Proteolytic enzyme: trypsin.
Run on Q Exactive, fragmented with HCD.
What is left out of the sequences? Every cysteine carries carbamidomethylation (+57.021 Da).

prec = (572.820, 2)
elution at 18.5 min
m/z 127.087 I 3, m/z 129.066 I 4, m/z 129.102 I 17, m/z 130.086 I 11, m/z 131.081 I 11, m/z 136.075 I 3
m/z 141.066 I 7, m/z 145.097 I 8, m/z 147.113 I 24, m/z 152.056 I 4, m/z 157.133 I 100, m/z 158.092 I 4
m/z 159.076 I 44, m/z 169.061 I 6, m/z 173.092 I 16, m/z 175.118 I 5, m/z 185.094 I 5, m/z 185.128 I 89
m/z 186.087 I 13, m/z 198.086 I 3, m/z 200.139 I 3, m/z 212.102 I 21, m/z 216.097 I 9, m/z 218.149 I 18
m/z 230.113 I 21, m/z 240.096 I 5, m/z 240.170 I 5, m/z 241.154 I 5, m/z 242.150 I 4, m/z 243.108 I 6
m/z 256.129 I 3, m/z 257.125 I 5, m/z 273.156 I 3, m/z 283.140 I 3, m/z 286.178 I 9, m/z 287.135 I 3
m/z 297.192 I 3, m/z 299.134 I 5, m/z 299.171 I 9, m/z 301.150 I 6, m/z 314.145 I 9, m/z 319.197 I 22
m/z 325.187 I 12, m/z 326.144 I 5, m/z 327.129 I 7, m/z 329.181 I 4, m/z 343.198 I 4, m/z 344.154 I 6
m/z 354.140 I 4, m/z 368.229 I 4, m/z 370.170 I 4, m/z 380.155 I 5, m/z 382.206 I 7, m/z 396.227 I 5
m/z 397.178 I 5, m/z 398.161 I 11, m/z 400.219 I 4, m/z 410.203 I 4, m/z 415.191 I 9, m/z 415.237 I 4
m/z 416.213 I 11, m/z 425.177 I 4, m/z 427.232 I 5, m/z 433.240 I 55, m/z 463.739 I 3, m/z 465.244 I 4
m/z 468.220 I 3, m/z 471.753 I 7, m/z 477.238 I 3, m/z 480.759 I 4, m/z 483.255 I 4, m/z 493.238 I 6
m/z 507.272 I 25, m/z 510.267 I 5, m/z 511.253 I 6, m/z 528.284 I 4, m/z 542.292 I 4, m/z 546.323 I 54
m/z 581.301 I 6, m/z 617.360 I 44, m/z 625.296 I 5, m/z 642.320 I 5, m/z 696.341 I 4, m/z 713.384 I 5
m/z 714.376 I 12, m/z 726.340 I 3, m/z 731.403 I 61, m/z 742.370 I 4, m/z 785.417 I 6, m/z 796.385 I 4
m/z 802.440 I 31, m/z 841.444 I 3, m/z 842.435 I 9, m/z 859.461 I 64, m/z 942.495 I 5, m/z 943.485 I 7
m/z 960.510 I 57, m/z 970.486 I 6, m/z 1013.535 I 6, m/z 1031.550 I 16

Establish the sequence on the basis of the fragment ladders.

A neutral mass of 1143.625 Da follows from the precursor at m/z 572.820 with charge 2+.

Reading from the C-terminal end, the y series starts at water plus a proton (19.018):
y1 147.113: +128.095 = K
y2 218.149: +71.036 = A
y3 319.197: +101.048 = T
y4 433.240: +114.043 = N
y5 546.323: +113.083 = L/I
y6 617.360: +71.037 = A
y7 731.403: +114.043 = N
y8 802.440: +71.037 = A
y9 859.461: +57.021 = G
y10 960.510: +101.049 = T
y11 1031.550: +71.040 = A
From the final y ion to the full peptide (MH+): 113.08 = L/I

The b ladder begins at 1.007 (a proton) and is read from the N-terminus:
b2 185.128: +184.121 = maybe A + L/I; order not shown
b3 286.178: +101.050 = T
b4 343.198: +57.020 = G

LATGANALNTAK is the matched peptide, and its calculated mass is 1143.625 Da. The mass differences alone cannot distinguish L from I.

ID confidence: very strong, 99%
Explained peaks:
157.133  a2+
185.128  b2+
859.461  y9+
731.403  y7+
960.510  y10+
433.240  y4+
546.323  y5+
617.360  y6+
159.076  internal TG
802.440  y8+
507.272  y11-H2O++
147.113  y1+
319.197  y3+
230.113  internal ATG
212.102  internal ATG-H2O
218.149  y2+
129.102  y1-H2O+
1031.550  y11+
173.092  internal AT
186.087  internal AN
714.376  y7-NH3+
325.187  b4-H2O+
416.213  y4-NH3+
131.081  internal TG-CO
130.086  y1-NH3+
842.435  y9-NH3+
299.171  internal NAL
286.178  b3+
314.145  internal GANA
216.097  internal NT
145.097  internal AT-CO
943.485  y10-NH3+
141.066  internal TG-H2O
471.753  y10-H2O++
581.301  b7-H2O+
785.417  y8-NH3+
344.154  internal TGAN
1013.535  y11-H2O+
511.253  b6-NH3+
301.150  internal ATGA
243.108  internal GAN
942.495  y10-H2O+
396.227  b5-H2O+
257.125  internal ANA
510.267  b6-H2O+
129.066  internal GA
400.219  internal ALNT
158.092  internal AN-CO
480.759  y10++
329.181  internal LNT
343.198  b4+
841.444  y9-H2O+
287.135  internal NTA
198.086  internal NT-H2O
200.139  y2-H2O+